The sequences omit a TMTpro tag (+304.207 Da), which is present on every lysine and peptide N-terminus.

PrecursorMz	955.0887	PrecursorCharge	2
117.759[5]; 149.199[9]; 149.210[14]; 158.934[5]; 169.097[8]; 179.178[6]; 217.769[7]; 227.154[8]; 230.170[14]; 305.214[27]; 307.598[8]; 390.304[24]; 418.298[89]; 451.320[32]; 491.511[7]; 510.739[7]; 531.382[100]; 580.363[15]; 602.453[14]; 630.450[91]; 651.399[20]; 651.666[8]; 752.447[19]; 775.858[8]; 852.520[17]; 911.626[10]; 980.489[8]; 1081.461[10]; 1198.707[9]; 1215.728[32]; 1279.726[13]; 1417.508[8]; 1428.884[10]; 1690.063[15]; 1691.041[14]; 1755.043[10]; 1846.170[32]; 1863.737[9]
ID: ILVPALM[Oxidation]VTAEK
Estimated confidence: 0.99
Modifications: oxidation on M7; Molecular formula: C75[13C]14H155N15[15N]4O23S; Calculated monoisotopic mass: 1908.1615 Da; Error: +0.7 ppm; Bond coverage: 8 of 11; Species: Mus musculus; Residues the ladder does not order: P4-L6, M7-V8
Peaks accounted for:
169.097: int. PA
305.214: cleaved tag
390.304: a1
418.298: b1
451.320: y1
531.382: b2
580.363: y2
602.453: a3
630.450: b3
651.399: y3
752.447: y4
911.626: b6
1215.728: y9-CH4SO
1279.726: y9

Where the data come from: Sample: Mus musculus. Digestion: trypsin. Mass spectrometer used: Orbitrap Fusion Lumos.